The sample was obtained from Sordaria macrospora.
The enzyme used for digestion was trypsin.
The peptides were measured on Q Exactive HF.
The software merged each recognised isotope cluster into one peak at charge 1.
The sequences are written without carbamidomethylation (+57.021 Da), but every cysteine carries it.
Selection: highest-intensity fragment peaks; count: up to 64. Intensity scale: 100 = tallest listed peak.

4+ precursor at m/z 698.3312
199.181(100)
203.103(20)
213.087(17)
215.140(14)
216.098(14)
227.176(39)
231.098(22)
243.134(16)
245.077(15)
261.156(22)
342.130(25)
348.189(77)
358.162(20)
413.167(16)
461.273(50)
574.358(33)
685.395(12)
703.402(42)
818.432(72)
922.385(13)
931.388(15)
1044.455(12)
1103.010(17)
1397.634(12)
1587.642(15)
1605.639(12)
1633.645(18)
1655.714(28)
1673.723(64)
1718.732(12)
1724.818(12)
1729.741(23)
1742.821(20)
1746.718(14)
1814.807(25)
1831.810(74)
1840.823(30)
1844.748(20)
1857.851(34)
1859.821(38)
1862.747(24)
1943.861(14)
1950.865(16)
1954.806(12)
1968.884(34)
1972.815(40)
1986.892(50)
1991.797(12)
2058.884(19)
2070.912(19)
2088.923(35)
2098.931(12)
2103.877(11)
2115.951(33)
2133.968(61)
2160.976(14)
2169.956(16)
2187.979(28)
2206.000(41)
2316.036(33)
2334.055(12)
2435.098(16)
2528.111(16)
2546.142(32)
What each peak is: 199.181 -> a2+ | 203.103 -> internal TT | 213.087 -> internal ET-H2O | 215.140 -> internal TI | 216.098 -> internal NT | 227.176 -> b2+ | 231.098 -> internal ET | 243.134 -> internal LE | 245.077 -> internal DE | 261.156 -> y2+ | 348.189 -> y3+ | 358.162 -> internal LDE | 461.273 -> y4+ | 574.358 -> y5+ | 685.395 -> y6-H2O+ | 703.402 -> y6+ | 818.432 -> y7+ | 1103.010 -> y19++ | 1655.714 -> b15-H2O+ | 1673.723 -> b15+ | 1831.810 -> a16+ | 1840.823 -> y16-NH3+ | 1857.851 -> y16+ | 1859.821 -> b16+ | 1968.884 -> y17-H2O+ | 1986.892 -> y17+ | 2070.912 -> b18-NH3+ | 2115.951 -> y18-H2O+ | 2133.968 -> y18+ | 2187.979 -> y19-NH3+ | 2316.036 -> y20-H2O+ | 2334.055 -> y20+ | 2435.098 -> y21+ | 2546.142 -> y22-H2O+
Match: LLETEAFEDNTITTGWLDELISNK with a calcium ion in place of two protons (+37.947 Da); the site is not settled
ID confidence: 90%
Organism: Sordaria macrospora | Observed mass: 2789.296 Da